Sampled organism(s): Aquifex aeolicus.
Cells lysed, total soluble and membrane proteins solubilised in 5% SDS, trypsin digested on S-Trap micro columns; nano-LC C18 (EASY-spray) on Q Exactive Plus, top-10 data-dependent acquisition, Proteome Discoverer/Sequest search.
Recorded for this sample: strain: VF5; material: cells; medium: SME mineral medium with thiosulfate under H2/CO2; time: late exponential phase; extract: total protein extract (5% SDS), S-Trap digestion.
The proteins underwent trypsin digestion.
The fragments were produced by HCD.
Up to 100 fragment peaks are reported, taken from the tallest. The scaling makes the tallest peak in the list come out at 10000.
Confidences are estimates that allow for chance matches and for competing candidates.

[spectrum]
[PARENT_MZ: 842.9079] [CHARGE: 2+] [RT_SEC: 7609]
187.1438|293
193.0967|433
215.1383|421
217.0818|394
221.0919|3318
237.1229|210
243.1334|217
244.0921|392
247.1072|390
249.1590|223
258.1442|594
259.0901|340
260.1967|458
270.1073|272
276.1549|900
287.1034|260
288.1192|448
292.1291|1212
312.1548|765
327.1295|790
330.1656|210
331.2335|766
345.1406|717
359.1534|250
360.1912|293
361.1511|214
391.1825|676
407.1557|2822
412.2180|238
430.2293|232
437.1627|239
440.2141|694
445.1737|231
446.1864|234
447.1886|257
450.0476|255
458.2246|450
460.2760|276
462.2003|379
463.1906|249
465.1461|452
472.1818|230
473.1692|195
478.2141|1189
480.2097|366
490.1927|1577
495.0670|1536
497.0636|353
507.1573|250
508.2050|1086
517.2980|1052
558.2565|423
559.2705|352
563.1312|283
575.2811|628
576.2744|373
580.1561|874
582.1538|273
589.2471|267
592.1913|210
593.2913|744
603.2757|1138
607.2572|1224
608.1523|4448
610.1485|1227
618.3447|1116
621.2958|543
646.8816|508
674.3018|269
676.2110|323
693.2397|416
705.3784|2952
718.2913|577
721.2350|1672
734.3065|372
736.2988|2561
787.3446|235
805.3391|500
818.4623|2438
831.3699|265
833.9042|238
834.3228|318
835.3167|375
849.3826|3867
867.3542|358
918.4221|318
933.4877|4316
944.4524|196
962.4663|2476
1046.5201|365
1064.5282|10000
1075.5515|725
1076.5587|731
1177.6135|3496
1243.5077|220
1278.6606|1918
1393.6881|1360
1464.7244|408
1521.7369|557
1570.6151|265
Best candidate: YGADTIMDLSTGEAIK
Probability correct: 0.99
Also possible: none
Modifications: none
Chemical formula: C72H117N17O27S
Intensity explained: 54%
Bond coverage: 14 of 15
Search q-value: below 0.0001
From protein: Phosphomethylpyrimidine synthase (thiC, O67259)
Residues: 104-119
Species: Aquifex aeolicus
Measured neutral mass: 1683.801 Da
Fragment annotation: 260.20 is y2, 331.23 is y3, 460.28 is y4, 517.30 is y5, 618.34 is y6, 705.38 is y7, 818.46 is y8, 933.49 is y9, 1064.53 is y10, 1177.61 is y11, 1278.66 is y12, 1393.69 is y13, 1464.72 is y14, 1521.74 is y15, 221.09 is b2, 292.13 is b3, 407.16 is b4, 508.21 is b5, 867.35 is b8, 1046.52 is y10-H2O, 490.19 is b5-H2O, 603.28 is b6-H2O, 193.10 is a2, 480.21 is a5, 833.90 is parent-H2O 2+, 187.14 is int. TI-CO, 215.14 is int. TI, 217.08 is int. DT, 244.09 is int. GAD, 270.11 is int. ADT-H2O, 288.12 is int. ADT, 312.15 is int. DTI-H2O, 330.17 is int. DTI, 345.14 is int. GADT, 359.15 is int. TGEA, 447.19 is int. MDLS